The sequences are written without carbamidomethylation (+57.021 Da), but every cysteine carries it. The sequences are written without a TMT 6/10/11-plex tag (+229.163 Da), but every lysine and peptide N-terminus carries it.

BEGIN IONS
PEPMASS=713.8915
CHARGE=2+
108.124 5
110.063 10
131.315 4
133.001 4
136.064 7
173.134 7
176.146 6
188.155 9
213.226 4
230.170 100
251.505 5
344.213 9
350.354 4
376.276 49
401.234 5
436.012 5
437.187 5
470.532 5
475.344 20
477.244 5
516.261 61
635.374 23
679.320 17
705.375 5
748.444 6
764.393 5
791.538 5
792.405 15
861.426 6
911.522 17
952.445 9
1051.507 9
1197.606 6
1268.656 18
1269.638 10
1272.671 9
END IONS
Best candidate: NGDYLCVK - 0.99
Modified residues: only the fixed ones | Formula: C57[13C]8H105N13[15N]2O18S | Theoretical neutral mass: 1425.7692 Da | Backbone bonds with an ion: 7 of 7 | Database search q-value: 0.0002 | Protein match: Eukaryotic translation initiation factor 3 subunit B (EIF3B, P55884) | Protein positions: 522-529 | Measured neutral mass: 1425.768 Da
What each peak is:
* 230.170 = cleaved tag
* 344.213 = b1
* 376.276 = y1
* 401.234 = b2
* 437.187 = YLC internal
* 475.344 = y2
* 516.261 = b3
* 635.374 = y3
* 679.320 = b4
* 705.375 = prec-NH3 2+
* 792.405 = b5
* 911.522 = y5
* 952.445 = b6
* 1051.507 = b7

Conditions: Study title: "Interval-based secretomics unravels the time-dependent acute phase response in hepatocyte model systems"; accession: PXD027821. The sample is from Homo sapiens. Secretomes dried, processed by SP3, digested with trypsin/LysC, TMT-labelled, pooled, high-pH reversed-phase fractionated into 8 fractions; nanoLC C18 50 cm, DDA on Q Exactive Plus or Orbitrap Fusion Lumos. The sample: material: secretome (cell culture supernatant). Protease used: trypsin.